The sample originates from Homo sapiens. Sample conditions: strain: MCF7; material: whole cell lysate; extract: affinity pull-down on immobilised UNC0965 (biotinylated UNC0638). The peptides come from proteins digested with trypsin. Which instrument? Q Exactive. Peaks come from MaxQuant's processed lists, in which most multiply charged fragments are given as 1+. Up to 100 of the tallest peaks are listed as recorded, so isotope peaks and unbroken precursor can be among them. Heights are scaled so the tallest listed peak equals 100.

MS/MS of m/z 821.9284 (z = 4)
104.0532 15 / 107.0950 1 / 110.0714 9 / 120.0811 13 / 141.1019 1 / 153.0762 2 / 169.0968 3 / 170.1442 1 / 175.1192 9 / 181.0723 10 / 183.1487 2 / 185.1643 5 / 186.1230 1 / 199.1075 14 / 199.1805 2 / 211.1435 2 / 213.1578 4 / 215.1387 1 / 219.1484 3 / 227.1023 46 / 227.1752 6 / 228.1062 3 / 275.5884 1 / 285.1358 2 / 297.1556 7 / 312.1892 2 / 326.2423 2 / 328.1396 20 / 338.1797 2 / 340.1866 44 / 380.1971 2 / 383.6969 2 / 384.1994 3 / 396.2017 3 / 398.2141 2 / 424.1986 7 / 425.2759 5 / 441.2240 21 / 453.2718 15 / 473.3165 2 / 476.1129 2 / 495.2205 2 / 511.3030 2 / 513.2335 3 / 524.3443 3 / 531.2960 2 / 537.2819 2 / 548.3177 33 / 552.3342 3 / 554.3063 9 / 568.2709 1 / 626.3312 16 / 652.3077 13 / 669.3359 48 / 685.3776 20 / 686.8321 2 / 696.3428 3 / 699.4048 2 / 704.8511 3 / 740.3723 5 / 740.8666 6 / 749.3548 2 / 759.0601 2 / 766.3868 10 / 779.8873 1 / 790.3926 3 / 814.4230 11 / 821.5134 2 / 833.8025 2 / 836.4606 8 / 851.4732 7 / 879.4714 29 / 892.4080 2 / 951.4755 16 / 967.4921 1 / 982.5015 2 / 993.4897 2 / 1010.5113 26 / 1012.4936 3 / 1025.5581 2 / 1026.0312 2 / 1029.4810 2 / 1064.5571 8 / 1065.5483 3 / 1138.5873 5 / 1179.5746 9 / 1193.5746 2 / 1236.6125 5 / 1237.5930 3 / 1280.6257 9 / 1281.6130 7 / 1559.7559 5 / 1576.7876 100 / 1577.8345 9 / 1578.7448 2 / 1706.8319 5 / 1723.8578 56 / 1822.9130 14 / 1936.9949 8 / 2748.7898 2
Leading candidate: [Carbamyl]-HFLLDPLMPELLVFPAQTDLHEHPLYR [90%]
Modifications: carbamylation on the N-terminus
Formula: C154H230N38O40S
Calculated monoisotopic mass: 3283.6852 Da
Mass error: -0.2 ppm
Backbone bonds with an ion: 23 of 26
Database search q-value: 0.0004
Protein: 28S rRNA (cytosine-C(5))-methyltransferase (NSUN5, Q96P11)
Measured neutral mass: 3283.684 Da
Order not shown by the fragments: P9-E10, P24-L25
Peak assignments: 104.0532: imm M; 110.0714: imm H; 120.0811: imm F; 141.1019: internal PA-CO; 153.0762: a1; 169.0968: internal PA; 175.1192: y1; 181.0723: b1; 183.1487: internal PL-CO; 185.1643: internal LV-CO; 199.1075: internal PE-CO; 199.1805: internal LL-CO; 211.1435: internal PL; 213.1578: internal LV; 227.1023: internal PE; 227.1752: internal LL; 228.1062: internal PE M+1; 297.1556: internal PAQ; 326.2423: internal LLV; 328.1396: b2; 338.1797: y2; 340.1866: internal PEL; 383.6969: b6++; 441.2240: b3; 453.2718: internal PELL; 495.2205: internal DLHE; 513.2335: internal PAQTD; 531.2960: y4-NH3; 548.3177: y4; 552.3342: internal PELLV; 554.3063: b4; 669.3359: b5; 685.3776: y5; 696.3428: y11-NH3++; 699.4048: internal PELLVF; 704.8511: y11++; 740.3723: y12++; 759.0601: y19+++; 766.3868: b6; 779.8873: y13-H2O++; 814.4230: y6; 851.4732: a7; 879.4714: b7; 951.4755: y7; 1010.5113: b8; 1064.5571: y8; 1179.5746: y9; 1236.6125: b10; 1280.6257: y10; 1559.7559: y13-NH3; 1576.7876: y13; 1706.8319: y14-NH3; 1723.8578: y14; 1822.9130: y15